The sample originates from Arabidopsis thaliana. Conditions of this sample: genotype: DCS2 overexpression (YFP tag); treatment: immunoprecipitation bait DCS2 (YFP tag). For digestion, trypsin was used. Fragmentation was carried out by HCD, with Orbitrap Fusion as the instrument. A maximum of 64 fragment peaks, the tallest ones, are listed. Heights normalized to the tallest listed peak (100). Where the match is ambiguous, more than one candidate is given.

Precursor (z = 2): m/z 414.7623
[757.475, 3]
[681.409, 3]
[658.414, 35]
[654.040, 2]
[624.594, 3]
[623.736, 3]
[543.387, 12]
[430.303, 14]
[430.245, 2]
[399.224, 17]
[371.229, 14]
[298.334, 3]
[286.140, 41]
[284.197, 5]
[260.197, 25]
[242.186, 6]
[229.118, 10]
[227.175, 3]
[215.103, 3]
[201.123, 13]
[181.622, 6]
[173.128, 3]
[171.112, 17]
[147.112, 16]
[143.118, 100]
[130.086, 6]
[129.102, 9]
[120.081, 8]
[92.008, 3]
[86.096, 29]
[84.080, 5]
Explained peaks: {"147.112": "y1", "260.197": "y2", "430.303": "y4", "543.387": "y5", "658.414": "y6", "757.475": "y7", "171.112": "b2", "286.140": "b3", "399.224": "b4", "129.102": "y1-H2O", "130.086": "y1-NH3", "242.186": "y2-H2O", "143.118": "a2", "371.229": "a4", "201.123": "internal-DI-CO", "215.103": "internal-VD", "227.175": "internal-IL", "229.118": "internal-DI", "284.197": "internal-IGI", "84.080": "imm. K-NH3", "86.096": "imm. L/I"}
Suggested sequence: AVDIGILK - confident, 99%
Modified residues: none | Organism: Arabidopsis thaliana | Measured neutral mass: 827.510 Da